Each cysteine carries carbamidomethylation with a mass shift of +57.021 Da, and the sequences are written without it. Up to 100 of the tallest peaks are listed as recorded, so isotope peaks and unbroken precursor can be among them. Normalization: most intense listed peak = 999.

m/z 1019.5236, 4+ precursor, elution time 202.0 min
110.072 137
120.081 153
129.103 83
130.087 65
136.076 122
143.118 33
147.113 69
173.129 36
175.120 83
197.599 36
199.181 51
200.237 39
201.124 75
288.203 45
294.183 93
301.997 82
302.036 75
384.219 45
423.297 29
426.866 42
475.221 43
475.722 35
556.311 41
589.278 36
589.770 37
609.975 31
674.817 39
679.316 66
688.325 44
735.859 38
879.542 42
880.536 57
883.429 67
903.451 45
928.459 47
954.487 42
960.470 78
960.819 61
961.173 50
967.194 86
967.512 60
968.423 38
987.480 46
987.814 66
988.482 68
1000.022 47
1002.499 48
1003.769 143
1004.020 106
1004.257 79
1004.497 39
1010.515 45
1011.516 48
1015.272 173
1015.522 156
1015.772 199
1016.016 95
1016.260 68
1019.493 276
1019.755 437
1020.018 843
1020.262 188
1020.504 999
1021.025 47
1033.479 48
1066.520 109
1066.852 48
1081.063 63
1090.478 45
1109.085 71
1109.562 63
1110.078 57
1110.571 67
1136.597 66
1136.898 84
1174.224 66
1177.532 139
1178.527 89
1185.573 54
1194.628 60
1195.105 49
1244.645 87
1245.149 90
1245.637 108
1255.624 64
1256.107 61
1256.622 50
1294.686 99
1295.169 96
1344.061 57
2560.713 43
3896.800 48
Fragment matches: {"147.113": "y1+ +K", "294.183": "y2+ +F", "556.311": "y4+ +YV", "879.542": "y7+ +PIL", "1109.085": "y20++", "1244.645": "y23++ +TGL", "475.221": "b8++", "1177.532": "b10+ +VE", "589.278": "b10++", "688.325": "b12++ +PT", "1255.624": "b24++", "129.103": "y1-H2O+", "130.087": "y1-NH3+", "679.316": "b12-H2O++", "735.859": "b13-H2O++", "1015.272": "precursor-NH3++++", "110.072": "imm. H", "120.081": "imm. F", "136.076": "imm. Y", "475.722": "b8++ 13C", "1015.522": "precursor-NH3++++ 13C", "1015.772": "precursor-NH3++++ 13C2", "1016.016": "precursor-NH3++++ 13C3", "1178.527": "b10+ 13C", "1245.149": "y23++ 13C"}
ID: VMDRP(+15.99)GNYVEPTIVTGLGHDASIAHTETFAPILYVFK - long shot / VM(+15.99)DRPGNYVEPTIVTGLGHDASIAHTETFAPILYVFK - long shot

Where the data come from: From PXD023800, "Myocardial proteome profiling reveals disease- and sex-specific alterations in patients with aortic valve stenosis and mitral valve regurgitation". Sample: Homo sapiens. The sample: run type: pooled QC; method: Q Exactive HF-X, label-free data-dependent acquisition, unfractionated. Proteolytic enzyme: trypsin. Peptide fragmentation: HCD.